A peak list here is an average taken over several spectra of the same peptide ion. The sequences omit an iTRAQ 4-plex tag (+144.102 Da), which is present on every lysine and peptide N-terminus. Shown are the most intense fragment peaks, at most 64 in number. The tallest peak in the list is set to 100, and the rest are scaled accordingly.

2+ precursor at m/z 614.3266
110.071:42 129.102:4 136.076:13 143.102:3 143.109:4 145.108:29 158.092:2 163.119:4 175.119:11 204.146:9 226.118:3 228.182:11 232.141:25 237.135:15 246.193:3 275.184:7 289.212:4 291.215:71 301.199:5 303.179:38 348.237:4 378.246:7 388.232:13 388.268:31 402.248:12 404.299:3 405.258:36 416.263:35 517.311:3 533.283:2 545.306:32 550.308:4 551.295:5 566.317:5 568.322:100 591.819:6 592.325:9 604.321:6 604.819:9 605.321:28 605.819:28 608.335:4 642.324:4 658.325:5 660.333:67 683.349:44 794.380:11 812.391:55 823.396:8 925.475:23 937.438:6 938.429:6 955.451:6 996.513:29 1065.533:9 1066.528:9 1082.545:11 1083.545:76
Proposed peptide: SAIEDYNK 99%
Mods: only the fixed ones
Matched intensity: 72%
Cleavages seen: 7 of 7
What each peak is: immonium Y = 136.076, tag ion = 145.108, a1 = 204.146, b1 = 232.141, a2 = 275.184, y1 = 291.215, b2 = 303.179, y2-NH3 = 388.232, a3 = 388.268, y2 = 405.258, b3 = 416.263, a4 = 517.311, b4 = 545.306, y3-H2O = 550.308, y3-NH3 = 551.295, y3 = 568.322, precursor-H2O^2 = 605.321, precursor-NH3^2 = 605.819, b5-H2O = 642.324, b5 = 660.333, y4 = 683.349, y5-H2O = 794.380, y5 = 812.391, b6 = 823.396, y6 = 925.475, b7 = 937.438, b7 iso1 = 938.429, y7 = 996.513

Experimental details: Species sampled: Plasmodium falciparum. Fragmentation was done with HCD.